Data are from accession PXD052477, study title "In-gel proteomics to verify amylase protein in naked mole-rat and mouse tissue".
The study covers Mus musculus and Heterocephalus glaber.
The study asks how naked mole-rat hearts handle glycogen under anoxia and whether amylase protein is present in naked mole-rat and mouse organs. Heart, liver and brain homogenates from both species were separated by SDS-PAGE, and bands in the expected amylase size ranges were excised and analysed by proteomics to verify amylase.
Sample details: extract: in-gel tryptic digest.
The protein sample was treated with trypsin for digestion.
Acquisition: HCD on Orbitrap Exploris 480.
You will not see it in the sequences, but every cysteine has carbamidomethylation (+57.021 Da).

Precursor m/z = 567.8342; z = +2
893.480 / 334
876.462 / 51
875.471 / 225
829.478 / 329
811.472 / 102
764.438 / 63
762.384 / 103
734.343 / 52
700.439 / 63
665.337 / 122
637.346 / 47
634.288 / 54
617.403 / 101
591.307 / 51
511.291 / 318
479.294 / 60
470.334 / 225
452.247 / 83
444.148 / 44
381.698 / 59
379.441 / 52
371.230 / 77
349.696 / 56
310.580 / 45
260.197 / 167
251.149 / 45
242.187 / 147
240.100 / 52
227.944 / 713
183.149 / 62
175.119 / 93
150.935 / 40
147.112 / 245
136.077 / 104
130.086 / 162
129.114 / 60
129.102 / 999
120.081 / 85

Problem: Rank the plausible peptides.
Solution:
- LKEM[Oxidation]FPIIK	99%

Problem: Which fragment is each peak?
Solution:
- 120.081: immonium F
- 129.102: y1-H2O
- 130.086: y1-NH3
- 147.112: y1
- 242.187: b2
- 260.197: y2
- 371.230: b3
- 381.698: b6²⁺
- 470.334: y4
- 479.294: y8-CH4SO²⁺
- 511.291: y8²⁺
- 617.403: y5
- 665.337: b5
- 700.439: y6-CH4SO
- 762.384: b6
- 764.438: y6
- 811.472: b7-CH4SO
- 829.478: y7-CH4SO
- 875.471: b7
- 876.462: y7-NH3
- 893.480: y7